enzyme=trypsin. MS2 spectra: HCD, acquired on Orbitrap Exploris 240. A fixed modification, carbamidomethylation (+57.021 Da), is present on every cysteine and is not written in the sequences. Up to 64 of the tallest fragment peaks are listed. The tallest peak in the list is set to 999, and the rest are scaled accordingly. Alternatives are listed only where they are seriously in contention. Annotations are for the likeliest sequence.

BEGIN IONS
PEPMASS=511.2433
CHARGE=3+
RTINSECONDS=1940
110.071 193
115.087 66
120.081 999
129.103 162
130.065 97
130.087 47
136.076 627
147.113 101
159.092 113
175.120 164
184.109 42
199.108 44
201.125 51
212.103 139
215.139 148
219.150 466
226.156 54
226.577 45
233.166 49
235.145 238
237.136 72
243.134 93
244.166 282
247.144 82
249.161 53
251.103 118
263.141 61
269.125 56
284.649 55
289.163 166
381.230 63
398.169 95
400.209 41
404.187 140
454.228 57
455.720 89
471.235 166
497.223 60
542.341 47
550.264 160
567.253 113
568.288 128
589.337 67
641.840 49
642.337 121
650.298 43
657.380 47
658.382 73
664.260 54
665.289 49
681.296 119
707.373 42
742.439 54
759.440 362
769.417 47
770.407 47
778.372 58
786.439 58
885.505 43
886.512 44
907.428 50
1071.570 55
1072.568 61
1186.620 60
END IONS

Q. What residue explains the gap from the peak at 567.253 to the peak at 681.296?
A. The gap equals 114.043 and corresponds to asparagine (N), which has a residue mass of 114.043.

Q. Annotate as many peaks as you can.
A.
  175.12 y1
  289.16 y3
  404.19 y4
  567.25 y5
  681.30 y6
  237.14 b2
  471.24 b4
  568.29 b5
  284.65 b5²⁺
  110.07 imm H
  136.08 imm Y
  159.09 imm W

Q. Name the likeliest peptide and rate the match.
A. VHYAPPWNYN[+0.9840]GGR (prob. 0.99)

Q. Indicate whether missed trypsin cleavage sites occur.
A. No missed sites.

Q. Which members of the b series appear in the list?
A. b2, b4 and b5.

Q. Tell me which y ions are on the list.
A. y1, y3, y4, y5 and y6.